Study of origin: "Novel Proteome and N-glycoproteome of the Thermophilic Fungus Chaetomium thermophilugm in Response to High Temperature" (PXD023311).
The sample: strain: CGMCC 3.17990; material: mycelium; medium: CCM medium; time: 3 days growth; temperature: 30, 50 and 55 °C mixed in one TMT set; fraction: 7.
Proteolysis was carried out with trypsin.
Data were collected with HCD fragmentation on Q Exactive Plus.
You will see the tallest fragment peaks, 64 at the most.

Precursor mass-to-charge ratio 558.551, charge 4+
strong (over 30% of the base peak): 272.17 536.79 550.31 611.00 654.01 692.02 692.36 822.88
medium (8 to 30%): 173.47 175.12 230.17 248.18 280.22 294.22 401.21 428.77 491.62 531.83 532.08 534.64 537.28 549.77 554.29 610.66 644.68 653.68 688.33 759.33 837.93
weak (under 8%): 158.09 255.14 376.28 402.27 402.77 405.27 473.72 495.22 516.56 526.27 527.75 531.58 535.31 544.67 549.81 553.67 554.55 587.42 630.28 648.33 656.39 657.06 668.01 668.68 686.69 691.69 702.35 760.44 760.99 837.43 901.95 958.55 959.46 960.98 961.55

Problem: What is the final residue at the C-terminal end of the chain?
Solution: That is arginine (R).

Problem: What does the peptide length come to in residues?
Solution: A total of 14 residues.

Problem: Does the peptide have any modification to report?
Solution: Yes, a TMT 6/10/11-plex tag on the N-terminus, a TMT 6/10/11-plex tag on K1 and a TMT 6/10/11-plex tag on K5.

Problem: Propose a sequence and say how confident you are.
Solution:
1. (tmt)-K(tmt)PGDK(tmt)GSDENDEPR [99%]

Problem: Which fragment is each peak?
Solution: y1 175.12, y2 272.17, y3 401.21, y5 630.28, y6 759.33, y10^2 688.33, y13^2 822.88, b1 587.42, b1^2 294.22, b4^2 428.77, b5^3 405.27, b8^3 491.62, b9^3 534.64, b11^3 611.00, b12^3 654.01, y1-NH3 158.09, y2-NH3 255.14, p-NH3^4 554.29, intact tag 230.17, p-NH3^4 iso1 554.55